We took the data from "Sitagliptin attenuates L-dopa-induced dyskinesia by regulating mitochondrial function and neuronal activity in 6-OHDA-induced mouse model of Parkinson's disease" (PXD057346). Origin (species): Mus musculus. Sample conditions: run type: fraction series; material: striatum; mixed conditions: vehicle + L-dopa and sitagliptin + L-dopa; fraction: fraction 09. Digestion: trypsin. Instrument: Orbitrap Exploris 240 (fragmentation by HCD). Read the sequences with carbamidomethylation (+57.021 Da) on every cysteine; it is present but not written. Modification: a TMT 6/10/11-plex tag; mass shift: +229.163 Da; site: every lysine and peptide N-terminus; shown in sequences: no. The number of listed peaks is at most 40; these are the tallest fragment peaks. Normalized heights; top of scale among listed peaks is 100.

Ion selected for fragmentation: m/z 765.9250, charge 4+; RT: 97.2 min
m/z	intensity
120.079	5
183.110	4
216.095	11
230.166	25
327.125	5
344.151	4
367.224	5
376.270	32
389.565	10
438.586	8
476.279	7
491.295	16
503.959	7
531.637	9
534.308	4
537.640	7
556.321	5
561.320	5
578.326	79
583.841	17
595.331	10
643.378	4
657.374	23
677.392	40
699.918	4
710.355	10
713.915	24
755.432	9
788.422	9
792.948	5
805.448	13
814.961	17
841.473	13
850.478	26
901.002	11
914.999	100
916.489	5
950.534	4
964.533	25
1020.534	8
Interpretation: HIDDKVFLTTAEVISQQVSDK 0.99
Calculated monoisotopic mass: 3059.7112 Da | Intensity explained: 88% | Cleavages seen: 17 of 20 | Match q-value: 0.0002 | Precursor neutral mass: 3059.671 Da
Identified fragments:
120.079	5	F immonium
183.110	4	?
216.095	11	internal SQ
230.166	25	tag ion
327.125	5	?
344.151	4	internal SQQ
367.224	5	b1
376.270	32	y1
389.565	10	b6³⁺
438.586	8	b7³⁺
476.279	7	b8³⁺
491.295	16	y2
503.959	7	?
531.637	9	?
534.308	4	b5²⁺
537.640	7	?
556.321	5	?
561.320	5	?
578.326	79	y3
583.841	17	b6²⁺
595.331	10	b3
643.378	4	?
657.374	23	b7²⁺
677.392	40	y4
699.918	4	?
710.355	10	b4
713.915	24	b8²⁺
755.432	9	b9-H2O²⁺
788.422	9	y5-NH3
792.948	5	?
805.448	13	y5
814.961	17	b10²⁺
841.473	13	b11-H2O²⁺
850.478	26	b11²⁺
901.002	11	?
914.999	100	b12²⁺
916.489	5	?
950.534	4	?
964.533	25	b13²⁺
1020.534	8	y7